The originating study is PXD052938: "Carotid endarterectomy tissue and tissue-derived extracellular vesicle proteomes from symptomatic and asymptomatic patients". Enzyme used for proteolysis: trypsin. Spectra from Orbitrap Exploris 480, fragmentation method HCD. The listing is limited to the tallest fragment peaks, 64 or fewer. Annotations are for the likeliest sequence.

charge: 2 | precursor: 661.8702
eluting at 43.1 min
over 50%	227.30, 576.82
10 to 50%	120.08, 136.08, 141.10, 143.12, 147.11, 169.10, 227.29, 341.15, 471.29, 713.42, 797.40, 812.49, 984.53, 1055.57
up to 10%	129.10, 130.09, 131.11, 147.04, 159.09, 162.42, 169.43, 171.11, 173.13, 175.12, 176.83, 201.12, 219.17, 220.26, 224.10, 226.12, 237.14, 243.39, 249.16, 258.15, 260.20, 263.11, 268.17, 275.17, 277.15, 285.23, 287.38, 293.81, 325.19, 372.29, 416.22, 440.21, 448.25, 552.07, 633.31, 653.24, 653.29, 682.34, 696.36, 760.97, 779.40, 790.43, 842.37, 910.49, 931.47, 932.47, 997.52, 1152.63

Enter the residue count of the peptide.
13 residues.

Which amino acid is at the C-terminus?
K (lysine).

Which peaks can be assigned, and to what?
  147.11 y1 +K
  275.17 y2 +Q
  471.29 y4 +PV
  713.42 y6 +LE
  812.49 y7 +V
  984.53 y9 +GD
  1055.57 y10 +A
  1152.63 y11 +P
  576.82 y11²⁺
  171.11 b2 +GL
  268.17 b3 +P
  129.10 y1-H2O
  130.09 y1-NH3
  258.15 y2-NH3
  910.49 y8-NH3
  143.12 a2
  141.10 internal-PA-CO
  169.10 internal-PA
  226.12 internal-PAG
  325.19 internal-PVQ
  341.15 internal-PAGD
  440.21 internal-PAGDV

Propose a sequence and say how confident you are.
GLPAGDVLEPVQK
Certainty: firm

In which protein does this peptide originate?
Polypeptide N-acetylgalactosaminyltransferase 1 (GALNT1, Q10472), residues 41 to 53.

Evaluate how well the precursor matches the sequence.
The m/z calculates to 661.8694, so the error is +1.3 ppm.